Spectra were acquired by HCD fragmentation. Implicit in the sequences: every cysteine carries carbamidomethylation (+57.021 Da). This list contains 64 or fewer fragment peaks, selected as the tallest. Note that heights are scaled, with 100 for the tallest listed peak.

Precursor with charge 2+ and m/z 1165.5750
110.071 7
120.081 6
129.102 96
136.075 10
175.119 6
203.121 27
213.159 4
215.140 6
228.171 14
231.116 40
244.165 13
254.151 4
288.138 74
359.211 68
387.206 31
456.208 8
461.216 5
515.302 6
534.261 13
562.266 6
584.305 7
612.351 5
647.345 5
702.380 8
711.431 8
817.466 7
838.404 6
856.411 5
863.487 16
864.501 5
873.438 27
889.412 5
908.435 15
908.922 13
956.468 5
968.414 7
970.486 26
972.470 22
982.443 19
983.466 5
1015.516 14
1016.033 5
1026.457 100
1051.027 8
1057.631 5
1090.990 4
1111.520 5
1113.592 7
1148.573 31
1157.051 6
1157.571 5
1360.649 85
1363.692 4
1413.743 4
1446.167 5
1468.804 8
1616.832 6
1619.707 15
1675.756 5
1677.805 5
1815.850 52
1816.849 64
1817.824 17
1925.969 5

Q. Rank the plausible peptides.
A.
1) MVGVKPVGSDPDFQPELSGAGSR 99%

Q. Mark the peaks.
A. imm. F at 120.081 | y(1) at 175.119 | a(2) at 203.121 | VK internal at 228.171 | b(2) at 231.116 | PVG internal at 254.151 | b(3) at 288.138 | a(4) at 359.211 | b(4) at 387.206 | PVGSD internal at 456.208 | b(5) at 515.302 | y(6) at 534.261 | b(6) at 612.351 | y(7) at 647.345 | b(7) at 711.431 | y(9)-17 at 856.411 | y(9) at 873.438 | y(18)(2+) at 908.435 | b(10) at 970.486 | y(19)(2+) at 972.470 | y(11) at 1148.573 | prec-17(2+) at 1157.051 | y(13) at 1360.649 | y(16) at 1619.707 | y(18) at 1815.850 | y(18)+i at 1816.849 | y(19)-18 at 1925.969